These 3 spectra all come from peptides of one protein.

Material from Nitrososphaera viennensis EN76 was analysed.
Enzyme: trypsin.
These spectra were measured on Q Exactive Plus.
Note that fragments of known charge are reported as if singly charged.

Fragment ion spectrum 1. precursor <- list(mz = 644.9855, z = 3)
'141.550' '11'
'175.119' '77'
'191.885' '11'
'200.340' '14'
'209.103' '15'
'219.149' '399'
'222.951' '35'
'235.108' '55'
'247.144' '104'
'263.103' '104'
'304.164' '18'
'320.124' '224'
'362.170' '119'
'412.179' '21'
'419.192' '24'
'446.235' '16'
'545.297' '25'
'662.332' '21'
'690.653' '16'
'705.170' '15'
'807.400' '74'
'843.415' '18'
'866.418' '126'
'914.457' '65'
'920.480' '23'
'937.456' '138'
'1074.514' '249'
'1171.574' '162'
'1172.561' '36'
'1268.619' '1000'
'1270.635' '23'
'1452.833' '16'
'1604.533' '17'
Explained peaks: 175.119 y1; 304.164 y2; 662.332 y6; 866.418 y8; 937.456 y9; 1074.514 y10; 1171.574 y11; 1268.619 y12; 247.144 b2; 362.170 b3; 219.149 a2; 209.103 internal-HA; 235.108 internal-FD-CO; 263.103 internal-FD; 320.124 internal-DFG; 419.192 internal-DFGV
First choice: VFDFGVPPHAGFGMGLER (very high)

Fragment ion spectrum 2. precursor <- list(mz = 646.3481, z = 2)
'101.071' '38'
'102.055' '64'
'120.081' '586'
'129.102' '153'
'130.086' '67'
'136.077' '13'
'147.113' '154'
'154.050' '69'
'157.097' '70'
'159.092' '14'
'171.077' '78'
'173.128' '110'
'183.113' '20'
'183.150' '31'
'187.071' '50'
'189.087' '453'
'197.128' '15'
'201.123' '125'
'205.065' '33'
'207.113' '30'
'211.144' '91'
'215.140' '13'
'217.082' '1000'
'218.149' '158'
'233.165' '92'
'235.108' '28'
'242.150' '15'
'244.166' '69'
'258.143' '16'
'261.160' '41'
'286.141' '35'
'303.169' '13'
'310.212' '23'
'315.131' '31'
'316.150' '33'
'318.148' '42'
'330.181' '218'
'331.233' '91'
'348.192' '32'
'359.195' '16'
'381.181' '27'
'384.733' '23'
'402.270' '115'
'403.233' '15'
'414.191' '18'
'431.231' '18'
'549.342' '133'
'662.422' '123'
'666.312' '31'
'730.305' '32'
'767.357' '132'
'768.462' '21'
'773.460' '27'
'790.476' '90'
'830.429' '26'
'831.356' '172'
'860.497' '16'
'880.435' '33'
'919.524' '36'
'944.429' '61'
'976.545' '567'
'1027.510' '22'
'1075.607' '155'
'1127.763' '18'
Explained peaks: 147.113 y1; 218.149 y2; 331.233 y3; 402.270 y4; 549.342 y5; 662.422 y6; 790.476 y7; 919.524 y8; 976.545 y9; 1075.607 y10; 217.082 b2; 316.150 b3; 129.102 y1-H2O; 130.086 y1-NH3; 201.123 y2-NH3; 773.460 y7-NH3; 944.429 b9-NH3; 189.087 a2; 157.097 internal-VG; 187.071 internal-GE; 233.165 internal-LF-CO; 242.150 internal-QL; 261.160 internal-LF; 286.141 internal-EVG; 315.131 internal-GEQ; 403.233 internal-FALA; 101.071 immonium Q; 102.055 immonium E; 120.081 immonium F
First choice: SEVGEQLFALAK (very high)

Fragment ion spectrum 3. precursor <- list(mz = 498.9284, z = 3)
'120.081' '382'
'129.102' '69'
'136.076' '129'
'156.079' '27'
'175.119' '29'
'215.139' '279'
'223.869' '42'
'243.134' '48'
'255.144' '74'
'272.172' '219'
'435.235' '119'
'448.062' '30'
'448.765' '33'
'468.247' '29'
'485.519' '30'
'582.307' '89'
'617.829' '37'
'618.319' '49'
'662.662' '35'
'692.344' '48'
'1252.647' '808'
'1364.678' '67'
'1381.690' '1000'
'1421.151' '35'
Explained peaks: 175.119 y1; 272.172 y2; 435.235 y3; 582.307 y4; 1252.647 y10; 1381.690 y11; 243.134 b2; 255.144 y2-NH3; 618.319 y10-NH3^2; 215.139 a2; 120.081 immonium F; 136.076 immonium Y
First choice: IENIRDATFYPR (very high)

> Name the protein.
Aspartate--tRNA(Asp/Asn) ligase (aspS2, A0A060HJF1).

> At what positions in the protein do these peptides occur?
SEVGEQLFALAK (103-114), VFDFGVPPHAGFGMGLER (440-457), IENIRDATFYPR (465-476).

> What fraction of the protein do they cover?
9% coverage, from 42 of 483 residues.